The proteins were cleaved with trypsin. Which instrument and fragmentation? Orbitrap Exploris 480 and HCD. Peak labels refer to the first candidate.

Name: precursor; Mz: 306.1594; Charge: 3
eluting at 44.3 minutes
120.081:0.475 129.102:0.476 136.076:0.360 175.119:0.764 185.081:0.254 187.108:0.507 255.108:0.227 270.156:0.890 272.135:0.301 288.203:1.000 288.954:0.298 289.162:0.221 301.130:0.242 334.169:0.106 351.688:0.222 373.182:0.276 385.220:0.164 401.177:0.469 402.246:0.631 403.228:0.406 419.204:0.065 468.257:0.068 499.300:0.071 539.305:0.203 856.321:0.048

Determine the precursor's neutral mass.
915.456 Da [(m/z − 1.00728) × 3].

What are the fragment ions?
175.119 y1, 289.162 y2, 402.246 y3, 539.305 y4, 270.156 y4^2, 351.688 y5^2, 272.135 y2-NH3, 385.220 y3-NH3, 187.108 a2, 301.130 int. YH, 136.076 imm. Y

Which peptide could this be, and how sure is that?
DVYHLNR
Match confidence: very high, 99%